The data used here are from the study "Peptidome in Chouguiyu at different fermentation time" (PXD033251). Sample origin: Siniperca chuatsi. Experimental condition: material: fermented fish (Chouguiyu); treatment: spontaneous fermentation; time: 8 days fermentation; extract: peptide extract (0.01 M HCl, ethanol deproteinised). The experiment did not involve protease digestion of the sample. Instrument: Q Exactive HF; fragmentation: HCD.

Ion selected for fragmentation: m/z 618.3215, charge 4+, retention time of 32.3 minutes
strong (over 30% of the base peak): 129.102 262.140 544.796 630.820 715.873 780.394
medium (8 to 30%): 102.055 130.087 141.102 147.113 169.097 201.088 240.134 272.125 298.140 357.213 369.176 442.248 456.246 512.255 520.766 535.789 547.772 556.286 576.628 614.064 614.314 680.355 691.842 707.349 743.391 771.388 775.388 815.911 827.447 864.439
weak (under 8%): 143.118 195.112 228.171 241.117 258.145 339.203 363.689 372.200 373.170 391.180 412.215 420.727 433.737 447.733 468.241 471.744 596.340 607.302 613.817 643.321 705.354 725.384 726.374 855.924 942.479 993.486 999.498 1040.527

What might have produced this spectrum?
- KEVKEEPAEAVGDWRKNIEDK: 0.99

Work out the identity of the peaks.
- E immonium, 102.055
- y1-H2O, 129.102
- y1-NH3, 130.087
- internal-PA-CO, 141.102
- y1, 147.113
- internal-PA, 169.097
- internal-AE, 201.088
- internal-VK, 228.171
- b2-H2O, 240.134
- b2-NH3, 241.117
- b2, 258.145
- y2, 262.140
- internal-AEA, 272.125
- internal-EPA, 298.140
- b3-H2O, 339.203
- b3, 357.213
- b6-NH3^2, 363.689
- internal-PAEA, 369.176
- b6^2, 372.200
- y3-H2O, 373.170
- y3, 391.180
- b7-NH3^2, 412.215
- b7^2, 420.727
- b8-NH3^2, 447.733
- b8^2, 456.246
- internal-PAEAV, 468.241
- b9-NH3^2, 512.255
- b9^2, 520.766
- y8-H2O^2, 535.789
- y8^2, 544.796
- b10-NH3^2, 547.772
- b10^2, 556.286
- y15^3, 576.628
- b5-H2O, 596.340
- prec-H2O^4, 613.817
- prec-NH3^4, 614.064
- prec-NH3^4+i, 614.314
- y10^2, 630.820
- y11^2, 680.355
- b13^2, 691.842
- y18^3, 705.354
- y12^2, 715.873
- b6-H2O, 725.384
- b6-NH3, 726.374
- b6, 743.391
- y13-H2O^2, 771.388
- b20^3, 775.388
- y13^2, 780.394
- y14^2, 815.911
- y15-NH3^2, 855.924
- y15^2, 864.439
- y17^2, 993.486
- b9, 1040.527

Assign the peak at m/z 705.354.
The ion y18^3 gives the peak at m/z 705.354; it corresponds to the last 18 residues (KEEPAEAVGDWRKNIEDK), charge 3+.